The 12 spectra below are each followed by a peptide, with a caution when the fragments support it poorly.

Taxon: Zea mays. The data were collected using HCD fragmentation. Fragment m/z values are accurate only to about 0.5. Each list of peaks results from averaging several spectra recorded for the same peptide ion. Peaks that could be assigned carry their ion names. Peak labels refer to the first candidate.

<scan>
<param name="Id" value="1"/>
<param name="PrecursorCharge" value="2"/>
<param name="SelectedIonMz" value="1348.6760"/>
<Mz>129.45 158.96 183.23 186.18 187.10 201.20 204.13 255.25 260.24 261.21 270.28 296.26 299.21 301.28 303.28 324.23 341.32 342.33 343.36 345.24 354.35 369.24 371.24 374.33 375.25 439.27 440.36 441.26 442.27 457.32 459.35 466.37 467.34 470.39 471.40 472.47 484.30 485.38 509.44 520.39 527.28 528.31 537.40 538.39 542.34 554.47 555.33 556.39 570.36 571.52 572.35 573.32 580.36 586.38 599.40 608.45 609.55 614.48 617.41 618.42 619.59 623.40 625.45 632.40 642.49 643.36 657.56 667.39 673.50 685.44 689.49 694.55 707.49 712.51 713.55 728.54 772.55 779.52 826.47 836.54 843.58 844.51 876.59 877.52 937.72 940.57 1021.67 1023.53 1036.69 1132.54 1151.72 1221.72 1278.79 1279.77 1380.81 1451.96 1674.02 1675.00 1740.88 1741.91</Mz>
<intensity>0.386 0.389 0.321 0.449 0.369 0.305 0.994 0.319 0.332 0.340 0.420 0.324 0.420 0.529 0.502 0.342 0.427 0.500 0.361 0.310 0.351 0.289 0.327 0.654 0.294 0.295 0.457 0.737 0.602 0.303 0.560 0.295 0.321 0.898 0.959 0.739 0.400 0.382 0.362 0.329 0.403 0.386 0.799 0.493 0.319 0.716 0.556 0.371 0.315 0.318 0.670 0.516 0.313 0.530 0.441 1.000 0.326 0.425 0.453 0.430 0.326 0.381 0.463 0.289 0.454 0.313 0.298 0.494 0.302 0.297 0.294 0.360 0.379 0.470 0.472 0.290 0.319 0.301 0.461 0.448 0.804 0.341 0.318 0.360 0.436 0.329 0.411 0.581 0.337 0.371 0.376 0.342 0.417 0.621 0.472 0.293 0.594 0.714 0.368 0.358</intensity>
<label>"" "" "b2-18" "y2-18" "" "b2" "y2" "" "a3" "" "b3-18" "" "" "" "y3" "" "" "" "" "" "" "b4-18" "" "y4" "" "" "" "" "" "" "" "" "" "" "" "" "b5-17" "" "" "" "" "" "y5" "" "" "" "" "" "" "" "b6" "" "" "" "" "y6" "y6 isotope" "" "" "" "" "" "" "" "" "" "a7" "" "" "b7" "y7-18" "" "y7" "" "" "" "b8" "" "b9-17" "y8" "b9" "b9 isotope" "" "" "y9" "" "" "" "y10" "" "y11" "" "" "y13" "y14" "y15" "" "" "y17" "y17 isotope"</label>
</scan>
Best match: ISSVNAISALC[Carbamidomethyl]EATGAN[Deamidated]VTEVAYAVGK
Chance of being right: 99%
Modifications: carbamidomethylation on C11 and deamidation on N17
Chemical formula: C115H190N30O42S
Bond coverage: 19 of 26

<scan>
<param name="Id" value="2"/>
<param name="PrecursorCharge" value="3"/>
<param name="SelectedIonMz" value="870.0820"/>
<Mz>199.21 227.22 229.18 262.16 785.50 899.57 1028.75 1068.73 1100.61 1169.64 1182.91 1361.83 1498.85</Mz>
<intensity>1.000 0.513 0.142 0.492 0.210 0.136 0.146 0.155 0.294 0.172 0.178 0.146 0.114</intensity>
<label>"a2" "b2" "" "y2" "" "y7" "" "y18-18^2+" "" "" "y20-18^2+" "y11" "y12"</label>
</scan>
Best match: IIIDSNNNPEHFLTTN[Deamidated]PFYDSR
Chance of being right: 30%
Close rivals: IIIDSNN[Deamidated]NPEHFLTTNPFYDSR (10%); IIIDSNNN[Deamidated]PEHFLTTNPFYDSR (10%); IIIDSN[Deamidated]NNPEHFLTTNPFYDSR (10%)

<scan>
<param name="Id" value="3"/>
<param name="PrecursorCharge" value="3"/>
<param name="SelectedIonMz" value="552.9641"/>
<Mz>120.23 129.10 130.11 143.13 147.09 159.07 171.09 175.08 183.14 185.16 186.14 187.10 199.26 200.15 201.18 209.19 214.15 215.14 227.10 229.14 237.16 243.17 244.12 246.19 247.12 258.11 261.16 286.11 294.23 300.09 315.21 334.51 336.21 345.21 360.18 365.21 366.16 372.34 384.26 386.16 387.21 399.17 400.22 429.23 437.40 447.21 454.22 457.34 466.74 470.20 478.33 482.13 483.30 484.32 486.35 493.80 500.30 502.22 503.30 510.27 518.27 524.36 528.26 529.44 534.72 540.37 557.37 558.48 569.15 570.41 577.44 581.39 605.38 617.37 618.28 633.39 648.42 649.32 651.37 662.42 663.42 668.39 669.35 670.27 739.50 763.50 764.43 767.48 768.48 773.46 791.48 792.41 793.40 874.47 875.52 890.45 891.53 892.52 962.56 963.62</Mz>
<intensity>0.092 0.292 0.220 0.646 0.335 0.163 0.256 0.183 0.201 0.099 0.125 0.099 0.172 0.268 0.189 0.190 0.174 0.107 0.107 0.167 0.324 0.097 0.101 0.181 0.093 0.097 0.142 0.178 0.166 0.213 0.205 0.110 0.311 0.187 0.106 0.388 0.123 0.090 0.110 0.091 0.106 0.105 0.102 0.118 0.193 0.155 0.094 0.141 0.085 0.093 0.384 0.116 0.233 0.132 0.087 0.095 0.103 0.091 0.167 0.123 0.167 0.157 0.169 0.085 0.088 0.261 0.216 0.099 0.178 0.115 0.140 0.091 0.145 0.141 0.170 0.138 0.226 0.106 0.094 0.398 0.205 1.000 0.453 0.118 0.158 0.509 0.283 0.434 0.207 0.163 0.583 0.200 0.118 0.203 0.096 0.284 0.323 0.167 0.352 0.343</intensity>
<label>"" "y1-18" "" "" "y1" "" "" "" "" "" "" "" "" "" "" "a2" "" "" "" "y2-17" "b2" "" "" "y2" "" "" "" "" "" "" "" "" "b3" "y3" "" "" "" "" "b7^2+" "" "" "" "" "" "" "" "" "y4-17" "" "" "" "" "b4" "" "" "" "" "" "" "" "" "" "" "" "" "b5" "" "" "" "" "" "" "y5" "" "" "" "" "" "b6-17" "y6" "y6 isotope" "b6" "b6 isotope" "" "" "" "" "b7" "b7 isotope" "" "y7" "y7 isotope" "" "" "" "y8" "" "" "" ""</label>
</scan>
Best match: HVVFGQVVEGMEVVK
Chance of being right: 99%
Modifications: none
Chemical formula: C75H121N19O21S
Bond coverage: 12 of 14

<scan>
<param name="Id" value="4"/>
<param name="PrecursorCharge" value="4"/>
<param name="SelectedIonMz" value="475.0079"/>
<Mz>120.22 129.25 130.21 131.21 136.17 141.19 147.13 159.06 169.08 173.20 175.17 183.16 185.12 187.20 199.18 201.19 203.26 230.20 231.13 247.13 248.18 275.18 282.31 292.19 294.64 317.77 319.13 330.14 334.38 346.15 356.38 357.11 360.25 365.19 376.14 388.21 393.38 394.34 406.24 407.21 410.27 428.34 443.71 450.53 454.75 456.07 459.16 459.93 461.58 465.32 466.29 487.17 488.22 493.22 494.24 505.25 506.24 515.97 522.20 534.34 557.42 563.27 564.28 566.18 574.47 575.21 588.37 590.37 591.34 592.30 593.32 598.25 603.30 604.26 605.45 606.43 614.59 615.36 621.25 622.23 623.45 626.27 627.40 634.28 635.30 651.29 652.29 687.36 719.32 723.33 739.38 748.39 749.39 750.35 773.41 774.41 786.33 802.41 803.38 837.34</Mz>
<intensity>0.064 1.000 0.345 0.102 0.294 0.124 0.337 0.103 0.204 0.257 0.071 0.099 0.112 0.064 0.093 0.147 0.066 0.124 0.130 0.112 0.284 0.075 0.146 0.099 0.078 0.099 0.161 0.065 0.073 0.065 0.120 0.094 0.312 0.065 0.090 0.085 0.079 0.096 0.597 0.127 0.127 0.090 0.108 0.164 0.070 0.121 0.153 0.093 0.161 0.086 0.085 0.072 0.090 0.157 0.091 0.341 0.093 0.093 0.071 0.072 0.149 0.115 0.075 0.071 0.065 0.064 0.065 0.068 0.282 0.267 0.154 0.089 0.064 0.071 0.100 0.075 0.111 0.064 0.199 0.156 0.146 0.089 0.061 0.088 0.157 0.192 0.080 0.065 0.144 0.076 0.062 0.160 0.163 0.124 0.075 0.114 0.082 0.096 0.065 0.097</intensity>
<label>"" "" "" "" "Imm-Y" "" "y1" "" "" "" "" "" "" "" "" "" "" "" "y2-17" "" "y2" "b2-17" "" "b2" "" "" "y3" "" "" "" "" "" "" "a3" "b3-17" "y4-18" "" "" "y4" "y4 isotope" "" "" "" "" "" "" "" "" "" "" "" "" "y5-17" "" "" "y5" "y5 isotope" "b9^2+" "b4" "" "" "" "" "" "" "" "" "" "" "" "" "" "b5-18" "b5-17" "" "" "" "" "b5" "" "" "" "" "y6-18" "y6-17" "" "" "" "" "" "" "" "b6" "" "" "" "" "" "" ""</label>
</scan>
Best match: KYTEVKPALTNM[Oxidation]VSATK
Chance of being right: 99%
Modifications: oxidation on M12
Chemical formula: C83H141N21O27S
Bond coverage: 10 of 16

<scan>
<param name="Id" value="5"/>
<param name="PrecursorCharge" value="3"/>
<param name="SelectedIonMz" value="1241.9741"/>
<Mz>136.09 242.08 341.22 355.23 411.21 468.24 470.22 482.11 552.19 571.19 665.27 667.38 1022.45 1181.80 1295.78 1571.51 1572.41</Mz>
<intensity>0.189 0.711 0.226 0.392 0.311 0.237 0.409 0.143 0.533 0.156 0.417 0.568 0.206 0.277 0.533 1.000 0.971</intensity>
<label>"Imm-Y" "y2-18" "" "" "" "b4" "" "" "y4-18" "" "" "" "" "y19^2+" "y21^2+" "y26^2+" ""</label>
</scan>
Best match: ILLQDPDLLLLDEPTNHVDLDTIEWLEM[Oxidation]YLK
Chance of being right: 50%
Close rivals: ILLQDPDLLLLDEPTNHVDLDTIEW[Oxidation]LEMYLK (10%)

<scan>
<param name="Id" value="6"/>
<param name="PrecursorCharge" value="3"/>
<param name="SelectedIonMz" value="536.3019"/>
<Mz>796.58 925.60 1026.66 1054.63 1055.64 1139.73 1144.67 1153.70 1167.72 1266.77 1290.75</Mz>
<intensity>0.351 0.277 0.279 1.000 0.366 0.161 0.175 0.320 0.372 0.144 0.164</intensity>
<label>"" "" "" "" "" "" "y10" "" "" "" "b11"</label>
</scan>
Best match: HVLLAIRNDEELGK
Chance of being right: 60%

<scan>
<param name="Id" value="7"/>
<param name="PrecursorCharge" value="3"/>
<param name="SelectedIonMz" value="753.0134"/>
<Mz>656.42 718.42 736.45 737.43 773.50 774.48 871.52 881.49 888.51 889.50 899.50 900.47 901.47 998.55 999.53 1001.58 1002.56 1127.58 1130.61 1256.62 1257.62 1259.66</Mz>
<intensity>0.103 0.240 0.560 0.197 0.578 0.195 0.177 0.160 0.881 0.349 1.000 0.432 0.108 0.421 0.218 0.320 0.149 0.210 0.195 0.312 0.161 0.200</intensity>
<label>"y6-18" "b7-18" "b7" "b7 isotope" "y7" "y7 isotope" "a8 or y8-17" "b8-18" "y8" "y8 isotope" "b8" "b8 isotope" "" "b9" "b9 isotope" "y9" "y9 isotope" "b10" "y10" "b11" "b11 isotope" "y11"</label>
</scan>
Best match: HPDADSLYVEEIDVGEDTPR
Chance of being right: 90%
Modifications: none
Chemical formula: C96H145N25O38
Bond coverage: 7 of 19

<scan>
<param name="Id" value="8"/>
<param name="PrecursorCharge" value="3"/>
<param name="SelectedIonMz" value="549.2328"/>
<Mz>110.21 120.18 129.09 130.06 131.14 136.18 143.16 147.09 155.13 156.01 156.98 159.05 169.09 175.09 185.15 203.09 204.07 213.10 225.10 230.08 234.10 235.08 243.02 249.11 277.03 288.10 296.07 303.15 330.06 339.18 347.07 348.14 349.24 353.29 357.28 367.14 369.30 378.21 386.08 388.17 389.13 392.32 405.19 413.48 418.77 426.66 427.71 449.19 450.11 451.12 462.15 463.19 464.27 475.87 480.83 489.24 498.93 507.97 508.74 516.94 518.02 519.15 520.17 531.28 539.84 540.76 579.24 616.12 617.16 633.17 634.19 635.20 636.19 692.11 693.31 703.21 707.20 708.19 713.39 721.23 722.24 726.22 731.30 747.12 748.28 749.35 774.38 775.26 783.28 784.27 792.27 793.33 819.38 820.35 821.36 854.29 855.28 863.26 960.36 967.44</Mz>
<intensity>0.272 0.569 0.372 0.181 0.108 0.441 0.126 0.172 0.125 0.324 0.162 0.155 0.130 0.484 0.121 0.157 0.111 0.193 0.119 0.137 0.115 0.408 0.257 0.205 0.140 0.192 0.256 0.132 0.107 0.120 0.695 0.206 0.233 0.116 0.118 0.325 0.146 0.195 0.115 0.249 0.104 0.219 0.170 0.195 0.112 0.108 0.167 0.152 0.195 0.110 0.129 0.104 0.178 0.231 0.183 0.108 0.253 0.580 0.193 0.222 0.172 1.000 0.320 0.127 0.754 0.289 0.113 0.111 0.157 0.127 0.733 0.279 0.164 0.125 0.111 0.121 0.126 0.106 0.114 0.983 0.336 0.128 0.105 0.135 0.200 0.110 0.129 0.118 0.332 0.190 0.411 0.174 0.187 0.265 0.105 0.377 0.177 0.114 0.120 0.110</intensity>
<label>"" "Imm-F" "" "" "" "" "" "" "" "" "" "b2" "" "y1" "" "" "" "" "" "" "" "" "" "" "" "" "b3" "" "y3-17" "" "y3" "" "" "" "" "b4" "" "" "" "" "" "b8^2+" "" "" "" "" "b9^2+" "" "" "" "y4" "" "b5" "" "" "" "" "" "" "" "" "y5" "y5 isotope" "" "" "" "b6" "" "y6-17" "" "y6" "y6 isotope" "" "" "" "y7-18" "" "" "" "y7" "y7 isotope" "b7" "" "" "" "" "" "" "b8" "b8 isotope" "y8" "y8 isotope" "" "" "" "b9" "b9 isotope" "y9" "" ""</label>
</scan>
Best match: GTHAPDFGAASDGDGDR
Chance of being right: 99%
Modifications: none
Chemical formula: C66H96N22O28
Bond coverage: 14 of 16

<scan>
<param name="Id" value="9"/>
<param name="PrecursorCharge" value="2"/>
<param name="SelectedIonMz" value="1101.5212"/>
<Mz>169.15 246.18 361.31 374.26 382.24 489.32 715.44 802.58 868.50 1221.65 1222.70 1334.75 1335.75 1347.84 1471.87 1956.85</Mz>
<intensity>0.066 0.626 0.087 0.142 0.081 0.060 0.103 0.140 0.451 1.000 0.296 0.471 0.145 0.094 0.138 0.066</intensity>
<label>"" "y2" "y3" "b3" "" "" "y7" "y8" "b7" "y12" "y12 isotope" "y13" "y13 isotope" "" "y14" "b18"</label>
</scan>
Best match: IMEIDEHIGC[Carbamidomethyl]AMSGLIADAR
Chance of being right: 90%
Modifications: carbamidomethylation on C10
Chemical formula: C91H152N26O31S3
Bond coverage: 8 of 19

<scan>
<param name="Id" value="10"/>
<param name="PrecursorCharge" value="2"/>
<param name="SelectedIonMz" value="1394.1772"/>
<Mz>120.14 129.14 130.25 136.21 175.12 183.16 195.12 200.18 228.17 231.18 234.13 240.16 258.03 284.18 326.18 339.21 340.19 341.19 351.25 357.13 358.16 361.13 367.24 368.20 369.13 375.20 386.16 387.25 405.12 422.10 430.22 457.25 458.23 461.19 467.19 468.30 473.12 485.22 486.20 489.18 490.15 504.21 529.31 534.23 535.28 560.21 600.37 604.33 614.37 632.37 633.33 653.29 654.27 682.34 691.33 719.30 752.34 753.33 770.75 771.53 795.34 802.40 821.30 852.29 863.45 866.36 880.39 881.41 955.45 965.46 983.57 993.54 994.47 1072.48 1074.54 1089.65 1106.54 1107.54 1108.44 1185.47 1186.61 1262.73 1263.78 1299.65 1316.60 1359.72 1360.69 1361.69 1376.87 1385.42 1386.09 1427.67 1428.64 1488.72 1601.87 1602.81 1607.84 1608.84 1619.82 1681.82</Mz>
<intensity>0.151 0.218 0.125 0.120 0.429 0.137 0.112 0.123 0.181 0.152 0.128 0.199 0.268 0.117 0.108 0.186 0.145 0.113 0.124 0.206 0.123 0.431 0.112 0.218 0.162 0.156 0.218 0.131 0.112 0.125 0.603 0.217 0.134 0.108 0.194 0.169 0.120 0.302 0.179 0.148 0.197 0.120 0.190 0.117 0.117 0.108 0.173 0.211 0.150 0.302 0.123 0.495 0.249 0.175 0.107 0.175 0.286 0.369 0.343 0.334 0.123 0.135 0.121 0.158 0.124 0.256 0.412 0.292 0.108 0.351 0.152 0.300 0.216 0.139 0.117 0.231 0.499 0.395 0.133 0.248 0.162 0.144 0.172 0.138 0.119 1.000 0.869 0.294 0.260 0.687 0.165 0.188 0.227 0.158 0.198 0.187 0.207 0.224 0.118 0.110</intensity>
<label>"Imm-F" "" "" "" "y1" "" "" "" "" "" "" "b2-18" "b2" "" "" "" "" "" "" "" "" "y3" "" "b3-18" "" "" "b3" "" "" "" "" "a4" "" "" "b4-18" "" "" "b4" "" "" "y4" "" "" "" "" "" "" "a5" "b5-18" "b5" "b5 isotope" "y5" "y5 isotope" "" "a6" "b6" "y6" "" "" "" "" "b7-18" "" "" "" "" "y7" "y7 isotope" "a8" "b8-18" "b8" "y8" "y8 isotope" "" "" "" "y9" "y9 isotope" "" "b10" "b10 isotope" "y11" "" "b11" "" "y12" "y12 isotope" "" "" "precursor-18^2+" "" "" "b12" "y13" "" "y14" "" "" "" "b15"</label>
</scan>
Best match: KEQVFSTYSDNQ[Deamidated]PGVLIQVYEGER
Chance of being right: 95%
Modifications: deamidation on Q12
Chemical formula: C123H187N31O43
Bond coverage: 18 of 23

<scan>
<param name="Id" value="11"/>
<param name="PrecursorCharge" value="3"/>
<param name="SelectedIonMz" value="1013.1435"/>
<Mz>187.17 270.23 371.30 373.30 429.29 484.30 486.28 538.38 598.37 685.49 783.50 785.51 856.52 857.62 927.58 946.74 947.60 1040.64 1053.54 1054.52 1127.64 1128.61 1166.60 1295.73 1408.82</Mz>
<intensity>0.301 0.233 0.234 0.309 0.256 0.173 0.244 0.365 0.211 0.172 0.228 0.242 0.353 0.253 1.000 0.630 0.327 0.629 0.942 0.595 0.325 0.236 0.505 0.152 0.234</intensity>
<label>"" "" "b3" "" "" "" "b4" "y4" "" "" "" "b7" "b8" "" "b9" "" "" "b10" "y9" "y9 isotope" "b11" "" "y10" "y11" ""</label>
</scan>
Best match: KIEDAIDAAISW[Oxidation]LDANQ[Deamidated]LAEADEFEDK
Chance of being right: 50%
Close rivals: KIEDAIDAAISW[Oxidation]LDAN[Deamidated]QLAEADEFEDK (40%)

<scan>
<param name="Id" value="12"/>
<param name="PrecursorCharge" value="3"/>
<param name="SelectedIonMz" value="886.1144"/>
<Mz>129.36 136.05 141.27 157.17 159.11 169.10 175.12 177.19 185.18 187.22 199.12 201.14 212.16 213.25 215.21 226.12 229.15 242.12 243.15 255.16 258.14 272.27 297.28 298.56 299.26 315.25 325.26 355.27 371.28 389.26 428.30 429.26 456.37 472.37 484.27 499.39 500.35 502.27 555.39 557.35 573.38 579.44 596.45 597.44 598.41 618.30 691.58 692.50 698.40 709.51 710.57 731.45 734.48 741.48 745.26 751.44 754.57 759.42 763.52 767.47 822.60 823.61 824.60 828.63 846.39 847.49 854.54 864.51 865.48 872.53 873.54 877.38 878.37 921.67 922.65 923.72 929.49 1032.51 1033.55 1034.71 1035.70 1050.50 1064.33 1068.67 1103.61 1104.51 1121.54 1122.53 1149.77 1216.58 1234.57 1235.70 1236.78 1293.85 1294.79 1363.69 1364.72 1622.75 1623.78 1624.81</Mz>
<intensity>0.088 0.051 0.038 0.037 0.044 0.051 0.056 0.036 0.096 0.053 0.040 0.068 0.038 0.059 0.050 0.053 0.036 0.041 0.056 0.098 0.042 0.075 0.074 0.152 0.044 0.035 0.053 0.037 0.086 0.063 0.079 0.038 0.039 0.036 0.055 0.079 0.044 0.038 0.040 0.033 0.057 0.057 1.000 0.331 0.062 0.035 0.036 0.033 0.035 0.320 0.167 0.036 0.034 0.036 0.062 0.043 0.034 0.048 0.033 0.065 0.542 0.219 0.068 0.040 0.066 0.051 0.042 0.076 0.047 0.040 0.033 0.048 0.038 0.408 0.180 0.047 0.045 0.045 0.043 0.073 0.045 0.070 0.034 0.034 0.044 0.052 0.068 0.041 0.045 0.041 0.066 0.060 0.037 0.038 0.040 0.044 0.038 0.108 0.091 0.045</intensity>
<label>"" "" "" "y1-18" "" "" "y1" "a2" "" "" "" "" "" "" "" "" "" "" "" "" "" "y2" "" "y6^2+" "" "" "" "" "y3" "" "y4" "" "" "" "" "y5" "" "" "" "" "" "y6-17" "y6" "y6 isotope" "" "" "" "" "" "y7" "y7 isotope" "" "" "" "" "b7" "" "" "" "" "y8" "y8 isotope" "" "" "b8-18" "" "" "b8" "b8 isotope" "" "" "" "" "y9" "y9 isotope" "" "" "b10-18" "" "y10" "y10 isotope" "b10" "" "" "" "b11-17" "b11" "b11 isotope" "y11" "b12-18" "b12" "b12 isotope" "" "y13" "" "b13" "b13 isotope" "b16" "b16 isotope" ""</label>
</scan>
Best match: GFMGDDQLGEALEGSDIVIIPAGVPR
Chance of being right: 99%
Modifications: none
Chemical formula: C116H186N30O39S
Bond coverage: 17 of 25